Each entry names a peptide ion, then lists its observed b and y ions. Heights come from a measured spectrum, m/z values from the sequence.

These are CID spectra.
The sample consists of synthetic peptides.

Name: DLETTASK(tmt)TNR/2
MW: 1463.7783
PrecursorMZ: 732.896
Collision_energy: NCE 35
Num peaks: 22
229.118 2 b2
289.162 2 y2
358.161 3 b3
390.210 2 y3
417.753 4 y5++
453.272 3 y6++
459.209 1 b4
503.796 1 y7++
554.320 29 y8++
618.841 11 y9++
645.841 2 b10++
675.383 100 y10++
718.325 68 b7
747.467 2 y4
834.500 6 y5
905.537 5 y6
1006.584 5 y7
1075.583 4 b8
1107.632 5 y8
1176.631 2 b9
1236.675 4 y9
1290.674 6 b10

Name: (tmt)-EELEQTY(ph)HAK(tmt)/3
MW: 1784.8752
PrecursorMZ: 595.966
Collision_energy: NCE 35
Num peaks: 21
292.690 30 y3++
359.213 7 b1
376.276 53 y1
414.204 16 y4++
447.313 68 y2
464.728 18 y5++
488.255 19 b2
528.758 6 y6++
584.372 100 y3
601.339 12 b3
649.821 8 y8++
670.292 32 b8++
705.811 21 b9++
714.342 7 y9++
730.382 41 b4
827.401 8 y4
858.441 27 b5
928.449 4 y5
959.488 10 b6
1185.550 5 y7
1202.518 11 b7

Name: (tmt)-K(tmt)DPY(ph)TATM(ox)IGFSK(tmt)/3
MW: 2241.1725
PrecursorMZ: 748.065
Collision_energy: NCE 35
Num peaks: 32
294.218 3 b1++
351.731 100 b2++
376.276 27 y1
390.744 1 y5++
463.308 18 y2
464.262 5 y6++
514.786 2 y7++
521.772 6 b4++
550.305 2 y8++
572.296 5 b5++
587.428 5 b1
607.815 5 b6++
610.376 18 y3
658.339 7 b7++
667.398 48 y4
702.455 36 b2
722.343 20 y10++
731.856 36 b8++
770.870 17 y11++
780.482 19 y5
788.398 28 b9++
799.508 2 b3
816.909 16 b10++
890.443 11 b11++
927.517 7 y6
933.959 11 b12++
1028.565 6 y7
1042.537 11 b4
1099.602 3 y8
1214.622 1 b6
1443.679 2 y10
1540.732 20 y11

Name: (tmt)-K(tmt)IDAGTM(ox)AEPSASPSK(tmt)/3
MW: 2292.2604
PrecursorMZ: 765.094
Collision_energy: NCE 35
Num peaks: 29
359.718 1 y5++
376.276 3 y1
408.273 22 b3++
443.792 1 b4++
451.761 17 y7++
463.308 2 y2
522.826 2 b6++
560.361 37 y3
587.428 3 b1
596.344 10 b7++
631.863 9 b8++
647.393 21 y4
696.384 100 b9++
700.512 1 b2
718.430 7 y5
788.426 6 b11++
805.462 5 y6
815.539 9 b3
823.945 9 b12++
853.927 2 y15++
867.461 14 b13++
886.576 1 b4
902.514 69 y7
1031.557 3 y8
1044.645 1 b6
1102.594 3 y9
1262.718 1 b8
1391.760 11 b9
1478.736 3 y13

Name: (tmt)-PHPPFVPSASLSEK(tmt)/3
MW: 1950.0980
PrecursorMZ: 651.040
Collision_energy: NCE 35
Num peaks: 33
296.679 1 y3++
353.221 1 y4++
376.276 43 y1
403.232 17 b5++
432.255 1 y6++
452.766 58 b6++
464.282 32 b2
475.771 2 y7++
501.292 5 b7++
505.318 38 y2
524.298 49 y8++
544.808 10 b8++
561.335 4 b3
573.832 6 y9++
580.327 30 b9++
592.350 100 y3
623.843 51 b10++
658.387 2 b4
680.385 25 b11++
695.893 4 y11++
705.434 19 y4
723.901 25 b12++
744.419 31 y12++
788.422 42 b13++
792.466 27 y5
805.456 7 b5
812.948 2 y13++
863.504 6 y6
904.524 60 b6
950.536 5 y7
1047.588 22 y8
1146.657 4 y9
1159.646 1 b9

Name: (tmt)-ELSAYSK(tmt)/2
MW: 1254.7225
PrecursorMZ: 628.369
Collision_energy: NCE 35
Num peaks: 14
349.208 1 y4++
359.213 87 b1
376.276 61 y1
392.724 1 y5++
449.266 13 y6++
463.308 63 y2
472.297 62 b2
559.329 76 b3
630.366 4 b4
697.408 69 y4
784.440 100 y5
793.429 42 b5
880.461 26 b6
897.524 95 y6